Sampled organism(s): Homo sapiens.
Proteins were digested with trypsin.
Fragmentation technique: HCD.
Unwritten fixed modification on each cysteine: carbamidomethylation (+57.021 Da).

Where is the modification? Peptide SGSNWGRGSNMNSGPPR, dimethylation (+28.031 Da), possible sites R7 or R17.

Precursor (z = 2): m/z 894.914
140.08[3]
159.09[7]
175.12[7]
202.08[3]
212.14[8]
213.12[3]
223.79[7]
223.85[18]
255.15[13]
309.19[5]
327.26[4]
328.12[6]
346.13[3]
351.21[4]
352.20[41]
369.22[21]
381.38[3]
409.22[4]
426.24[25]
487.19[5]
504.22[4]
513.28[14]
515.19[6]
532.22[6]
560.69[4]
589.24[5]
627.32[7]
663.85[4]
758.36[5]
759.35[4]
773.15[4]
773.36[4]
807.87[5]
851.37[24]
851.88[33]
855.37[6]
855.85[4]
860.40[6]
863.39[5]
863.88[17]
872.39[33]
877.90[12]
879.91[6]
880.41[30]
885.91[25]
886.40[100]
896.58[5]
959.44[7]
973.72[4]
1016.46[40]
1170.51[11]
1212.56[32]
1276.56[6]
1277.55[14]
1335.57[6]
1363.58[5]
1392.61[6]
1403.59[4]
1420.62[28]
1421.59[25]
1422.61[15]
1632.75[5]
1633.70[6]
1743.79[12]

y8 at 872.39, y10 at 1016.46 and b14 at 1420.62: consistent with R7, not with R17. The modified site is R7, giving SGSNWGR(+28.03)GSNMNSGPPR.

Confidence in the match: strong, 90%
Interpreted peaks: 175.12 (y1) | 369.22 (y3) | 426.24 (y4) | 513.28 (y5) | 627.32 (y6) | 758.36 (y7) | 872.39 (y8) | 959.44 (y9) | 1016.46 (y10) | 346.13 (b4) | 532.22 (b5) | 589.24 (b6) | 773.36 (b7) | 1276.56 (b12) | 1363.58 (b13) | 1420.62 (b14) | 807.87 (b16++) | 255.15 (y2-NH3) | 351.21 (y3-H2O) | 352.20 (y3-NH3) | 409.22 (y4-NH3) | 855.37 (y8-NH3) | 328.12 (b4-H2O) | 515.19 (b5-NH3) | 1403.59 (b14-NH3) | 504.22 (a5) | 1392.61 (a14) | 885.91 (prec-H2O++) | 886.40 (prec-NH3++) | 202.08 (int. SN) | 159.09 (imm(W))